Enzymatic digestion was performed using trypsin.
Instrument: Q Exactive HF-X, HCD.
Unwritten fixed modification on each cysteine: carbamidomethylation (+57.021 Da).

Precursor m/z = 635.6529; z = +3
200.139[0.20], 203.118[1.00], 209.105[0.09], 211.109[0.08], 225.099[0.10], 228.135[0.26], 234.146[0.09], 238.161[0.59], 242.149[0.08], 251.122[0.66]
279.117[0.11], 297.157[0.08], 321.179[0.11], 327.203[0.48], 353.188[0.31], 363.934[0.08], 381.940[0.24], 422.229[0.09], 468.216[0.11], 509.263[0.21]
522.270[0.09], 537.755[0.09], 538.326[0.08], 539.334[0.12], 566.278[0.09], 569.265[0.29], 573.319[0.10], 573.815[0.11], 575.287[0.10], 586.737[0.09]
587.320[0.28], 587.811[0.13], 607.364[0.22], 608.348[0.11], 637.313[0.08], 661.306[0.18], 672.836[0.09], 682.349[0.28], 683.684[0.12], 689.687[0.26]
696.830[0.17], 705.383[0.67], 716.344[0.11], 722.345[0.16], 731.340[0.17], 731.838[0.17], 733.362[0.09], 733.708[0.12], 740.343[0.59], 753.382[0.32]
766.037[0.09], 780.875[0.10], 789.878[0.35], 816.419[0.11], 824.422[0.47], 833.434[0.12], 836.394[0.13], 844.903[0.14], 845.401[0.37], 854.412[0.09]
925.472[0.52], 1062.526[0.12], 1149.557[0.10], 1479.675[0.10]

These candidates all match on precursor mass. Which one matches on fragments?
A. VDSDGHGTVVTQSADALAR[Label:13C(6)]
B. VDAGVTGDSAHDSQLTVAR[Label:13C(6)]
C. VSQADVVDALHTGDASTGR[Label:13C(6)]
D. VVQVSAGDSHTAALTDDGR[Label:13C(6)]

The answer is D.

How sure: 95%
Identified fragments:
238.161 y2 +GR[Label:13C(6)]
353.188 y3 +D
468.216 y4 +D
569.265 y5 +T
682.349 y6 +L
753.382 y7 +A
824.422 y8 +A
925.472 y9 +T
1062.526 y10 +H
1149.557 y11 +S
575.287 y11^2+
661.306 y13^2+ +GD
696.830 y14^2+ +A
1479.675 y15 +S
740.343 y15^2+
789.878 y16^2+ +V
327.203 b3 +VVQ
566.278 y11-18^2+
731.340 y15-18^2+
731.838 y15-17^2+
780.875 y16-18^2+
844.903 y17-18^2+
845.401 y17-17^2+
200.139 internal VQ-28
225.099 internal SH
228.135 internal VQ